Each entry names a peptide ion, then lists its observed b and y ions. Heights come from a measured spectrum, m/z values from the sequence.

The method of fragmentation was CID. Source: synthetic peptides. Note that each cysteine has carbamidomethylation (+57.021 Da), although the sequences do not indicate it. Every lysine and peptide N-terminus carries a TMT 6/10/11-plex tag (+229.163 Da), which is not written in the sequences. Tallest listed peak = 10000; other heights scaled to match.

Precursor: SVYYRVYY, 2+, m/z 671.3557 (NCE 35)
300.661/100 y_4^2; 317.202/1700 b_1; 345.145/1600 y_2; 416.271/2100 b_2; 444.213/200 y_3; 449.753/10000 b_5^2; 499.287/2500 b_6^2; 513.258/200 y_7^2; 579.334/4600 b_3; 580.819/7300 b_7^2
600.314/800 y_4; 742.397/2100 b_4; 763.377/1300 y_5; 898.498/300 b_5; 926.441/3201 y_6; 997.567/400 b_6; 1025.509/2700 y_7; 1160.630/300 b_7

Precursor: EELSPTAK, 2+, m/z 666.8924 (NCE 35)
359.213/2100 b_1; 376.276/2000 y_1; 423.268/100 y_6^2; 447.313/1300 y_2; 488.255/6001 b_2; 548.361/1300 y_3; 601.339/4600 b_3; 645.413/10000 y_4; 688.371/5801 b_4; 732.445/5400 y_5
845.529/3799 y_6; 886.472/800 b_6; 957.509/1200 b_7; 974.572/2300 y_7

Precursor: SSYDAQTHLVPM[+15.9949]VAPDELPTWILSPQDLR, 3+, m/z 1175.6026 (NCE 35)
414.732/600 y_7^2; 560.267/2700 b_8^2; 567.298/200 b_3; 616.809/4199 b_9^2; 628.341/1500 y_5; 663.364/100 y_11^2; 666.343/5601 b_10^2; 682.325/2800 b_4; 715.373/1801 y_6; 753.362/600 b_5
788.387/1000 b_12^2; 828.457/1801 y_7; 837.922/900 b_13^2; 841.941/1300 y_14^2; 873.440/3201 b_14^2; 881.420/1600 b_6; 890.467/400 y_15^2; 921.966/200 b_15^2; 925.986/200 y_16^2; 941.541/1500 y_8
975.520/200 y_17^2; 979.480/1500 b_16^2; 982.468/2100 b_7; 1044.001/700 b_17^2; 1097.564/4099 y_19^2; 1100.543/2900 b_18^2; 1119.527/2500 b_8; 1127.621/700 y_9; 1147.099/400 y_20^2; 1149.070/300 b_19^2
1199.594/300 b_20^2; 1203.641/100 y_21^2; 1228.668/300 y_10; 1232.611/2600 b_9; 1292.633/600 b_21^2; 1322.694/1300 y_23^2; 1325.721/5498 y_11; 1331.679/10000 b_10; 1349.175/500 b_22^2; 1386.723/100 y_24^2
1405.717/1200 b_23^2; 1422.242/300 y_25^2; 1438.805/800 y_12; 1449.233/300 b_24^2; 1479.755/400 y_26^2; 1561.789/100 b_26^2; 1567.848/1300 y_13; 1575.767/300 b_12; 1619.302/1200 b_27^2; 1674.836/300 b_13
1675.844/500 b_28^2; 1682.875/300 y_14; 1745.873/400 b_14; 1779.928/4099 y_15; 1850.965/1000 y_16; 1950.033/200 y_17

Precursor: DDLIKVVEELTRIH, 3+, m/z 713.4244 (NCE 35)
345.197/690 b_1; 460.224/2069 b_2; 522.329/2069 b_5^2; 526.310/690 y_4; 571.863/2069 b_6^2; 573.308/690 b_3; 621.397/3103 b_7^2; 639.394/1724 y_5; 685.918/10000 b_8^2; 686.392/3447 b_4
726.940/690 y_10^2; 750.440/4138 b_9^2; 768.436/1035 y_6; 783.482/690 y_11^2; 806.982/1035 b_10^2; 840.024/4138 y_12^2; 857.506/1035 b_11^2; 897.479/1724 y_7; 935.556/1724 b_12^2; 992.098/7930 b_13^2
996.547/1379 y_8; 1095.616/690 y_9

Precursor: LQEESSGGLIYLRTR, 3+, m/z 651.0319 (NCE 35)
273.180/333 y_4^2; 276.167/667 y_2; 343.254/2000 b_1; 354.711/1000 y_5^2; 411.253/1500 y_6^2; 432.268/500 y_3; 467.795/500 y_7^2; 471.313/2834 b_2; 496.306/833 y_8^2; 524.817/1666 y_9^2
545.352/1500 y_4; 568.333/833 y_10^2; 600.355/4333 b_3; 611.849/10000 y_11^2; 676.370/4666 y_12^2; 708.415/3167 y_5; 729.398/5498 b_4; 740.891/2500 y_13^2; 804.921/6831 y_14^2; 816.430/2333 b_5
821.499/1333 y_6; 838.464/3501 b_13^2; 888.988/5332 b_14^2; 903.462/667 b_6; 960.484/667 b_7; 991.605/167 y_8; 1017.505/5498 b_8; 1048.626/167 y_9; 1130.589/3501 b_9; 1135.658/167 y_10
1243.673/667 b_10

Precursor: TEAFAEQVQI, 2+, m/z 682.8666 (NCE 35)
260.160/2286 y_2; 359.229/857 y_3; 460.260/571 b_2; 487.287/1143 y_4; 531.298/3142 b_3; 616.330/2856 y_5; 749.403/3142 b_5; 834.436/571 y_7; 878.446/3999 b_6; 1006.504/5711 b_7
1105.573/10000 b_8